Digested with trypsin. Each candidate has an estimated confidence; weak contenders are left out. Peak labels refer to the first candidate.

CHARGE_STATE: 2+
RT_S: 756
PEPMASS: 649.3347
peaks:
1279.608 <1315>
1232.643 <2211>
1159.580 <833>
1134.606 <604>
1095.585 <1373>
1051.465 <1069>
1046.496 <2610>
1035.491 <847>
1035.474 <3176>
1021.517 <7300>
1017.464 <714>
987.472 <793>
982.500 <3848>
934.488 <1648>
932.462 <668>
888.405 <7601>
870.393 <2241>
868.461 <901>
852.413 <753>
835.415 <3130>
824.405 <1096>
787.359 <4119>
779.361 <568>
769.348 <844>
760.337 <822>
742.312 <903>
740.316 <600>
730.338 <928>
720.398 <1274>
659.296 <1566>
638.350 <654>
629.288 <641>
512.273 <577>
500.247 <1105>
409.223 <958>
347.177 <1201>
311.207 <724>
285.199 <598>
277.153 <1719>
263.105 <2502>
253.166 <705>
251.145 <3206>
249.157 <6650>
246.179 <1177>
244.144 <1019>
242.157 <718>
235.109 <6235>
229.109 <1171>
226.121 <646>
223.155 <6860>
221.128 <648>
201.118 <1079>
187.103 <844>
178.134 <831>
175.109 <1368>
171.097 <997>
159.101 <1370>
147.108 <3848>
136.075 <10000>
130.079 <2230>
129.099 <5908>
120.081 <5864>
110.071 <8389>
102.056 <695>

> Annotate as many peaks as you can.
y2 at 246.179 | y7 at 720.398 | y8 at 835.415 | y9 at 934.488 | y10 at 1021.517 | y11 at 1134.606 | b2 at 277.153 | b7 at 779.361 | b10-NH3 at 1035.474 | a2 at 249.157 | immonium Y at 136.075

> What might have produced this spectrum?
YLSVDNSTTAVK
Estimated confidence: secure

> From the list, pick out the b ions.
b2 and b7.